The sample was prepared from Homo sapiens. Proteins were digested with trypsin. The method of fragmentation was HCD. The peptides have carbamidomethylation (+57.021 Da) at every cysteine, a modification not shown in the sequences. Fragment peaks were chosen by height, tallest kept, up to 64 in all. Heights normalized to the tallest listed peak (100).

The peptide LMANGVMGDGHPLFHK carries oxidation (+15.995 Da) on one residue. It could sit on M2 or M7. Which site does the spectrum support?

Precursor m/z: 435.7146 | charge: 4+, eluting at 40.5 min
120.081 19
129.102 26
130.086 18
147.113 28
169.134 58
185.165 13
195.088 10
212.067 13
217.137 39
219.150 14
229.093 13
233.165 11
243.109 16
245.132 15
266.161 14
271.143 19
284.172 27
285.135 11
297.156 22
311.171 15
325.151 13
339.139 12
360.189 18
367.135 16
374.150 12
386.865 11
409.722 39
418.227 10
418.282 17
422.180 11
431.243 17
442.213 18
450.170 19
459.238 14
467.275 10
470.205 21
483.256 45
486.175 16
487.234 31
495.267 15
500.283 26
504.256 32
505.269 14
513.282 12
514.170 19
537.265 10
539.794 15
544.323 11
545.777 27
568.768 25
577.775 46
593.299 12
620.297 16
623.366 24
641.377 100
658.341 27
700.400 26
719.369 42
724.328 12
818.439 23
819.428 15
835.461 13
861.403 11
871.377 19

ion(s): b2+ at 245.132, b5+ at 487.234 and y10++ at 577.775 | fits: M7 | does not fit: M2. The site is M7, and the peptide is written LMANGVM(+15.99)GDGHPLFHK.

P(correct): 99%
Peak identities:
641.377  y5+
577.775  y10++
409.722  y7-NH3++
217.137  a2+
504.256  y9++
487.234  b5+
147.113  y1+
284.172  y2+
545.777  y10-CH4SO++
129.102  y1-H2O+
568.768  y10-H2O++
818.439  y7-NH3+
470.205  b5-NH3+
120.081  immonium F
130.086  y1-NH3+
431.243  y3+
367.135  int GDGH
243.109  int ANG
245.132  b2+
266.161  y2-H2O+
459.238  a5+
835.461  y7+
374.150  int MANG
544.323  y4+
418.227  y7++